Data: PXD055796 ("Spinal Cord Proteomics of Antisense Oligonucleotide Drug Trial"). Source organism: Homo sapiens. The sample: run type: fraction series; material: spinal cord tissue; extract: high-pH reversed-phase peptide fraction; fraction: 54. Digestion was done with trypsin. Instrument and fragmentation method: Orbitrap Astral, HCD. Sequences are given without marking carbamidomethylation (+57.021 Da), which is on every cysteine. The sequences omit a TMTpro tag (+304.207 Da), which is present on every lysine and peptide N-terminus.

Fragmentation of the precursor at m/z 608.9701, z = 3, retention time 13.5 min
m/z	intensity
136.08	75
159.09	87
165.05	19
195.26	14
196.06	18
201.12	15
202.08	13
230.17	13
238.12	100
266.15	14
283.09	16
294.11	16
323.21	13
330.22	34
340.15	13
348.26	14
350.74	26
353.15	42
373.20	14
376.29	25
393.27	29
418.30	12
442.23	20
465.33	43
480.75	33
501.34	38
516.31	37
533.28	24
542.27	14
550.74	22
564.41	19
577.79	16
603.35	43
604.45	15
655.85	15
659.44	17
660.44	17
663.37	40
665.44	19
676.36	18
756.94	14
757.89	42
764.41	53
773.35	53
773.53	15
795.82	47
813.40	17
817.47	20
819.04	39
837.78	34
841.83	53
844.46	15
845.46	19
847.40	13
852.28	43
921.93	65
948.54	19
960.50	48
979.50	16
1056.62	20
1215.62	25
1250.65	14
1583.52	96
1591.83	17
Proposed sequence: ASAETVD[-18.0106]PASLWEY
Certainty: 0.35
Alternatives: another sequence or form 0.65
Fragment assignments: immonium Y 136.08 | immonium W 159.09 | a1 348.26 | internal D[-18.0106]PAS 353.15 | b3-H2O 516.31 | b4 663.37 | b5 764.41 | b6-H2O 845.46 | y7-H2O 847.40 | b7 960.50 | b10 1215.62